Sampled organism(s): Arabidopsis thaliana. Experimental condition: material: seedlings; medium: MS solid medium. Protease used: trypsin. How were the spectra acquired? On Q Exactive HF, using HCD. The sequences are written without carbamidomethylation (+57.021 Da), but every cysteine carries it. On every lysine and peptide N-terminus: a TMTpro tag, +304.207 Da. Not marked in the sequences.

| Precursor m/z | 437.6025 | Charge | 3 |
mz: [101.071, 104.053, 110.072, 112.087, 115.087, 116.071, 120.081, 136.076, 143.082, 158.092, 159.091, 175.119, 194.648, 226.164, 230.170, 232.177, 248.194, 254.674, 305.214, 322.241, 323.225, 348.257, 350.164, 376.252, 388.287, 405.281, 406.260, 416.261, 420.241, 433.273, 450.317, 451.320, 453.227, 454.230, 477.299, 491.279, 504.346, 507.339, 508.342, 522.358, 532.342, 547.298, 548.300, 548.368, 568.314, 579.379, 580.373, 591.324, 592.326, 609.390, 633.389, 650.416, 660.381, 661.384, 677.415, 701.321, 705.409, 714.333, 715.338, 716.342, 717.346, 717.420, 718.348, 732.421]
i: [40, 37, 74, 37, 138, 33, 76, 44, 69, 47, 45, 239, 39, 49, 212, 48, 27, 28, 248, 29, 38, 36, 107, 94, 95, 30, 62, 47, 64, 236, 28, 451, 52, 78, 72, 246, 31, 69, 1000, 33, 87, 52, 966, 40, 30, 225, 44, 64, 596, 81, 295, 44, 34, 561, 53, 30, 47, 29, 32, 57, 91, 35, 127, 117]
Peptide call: ADGLAAGK
Est. probability: 99%
PTMs: only the fixed ones; Bonds covered: 7 of 7; Order not shown by the fragments: none
Interpreted peaks: 451.32 [y1+], 226.16 [y1++], 508.34 [y2+], 254.67 [y2++], 579.38 [y3+], 650.42 [y4+], 376.25 [b1+], 491.28 [b2+], 548.30 [b3+], 661.38 [b4+], 732.42 [b5+], 633.39 [y4-NH3+], 348.26 [a1+], 115.09 [internal AA-CO], 143.08 [internal AA], 305.21 [cleaved tag]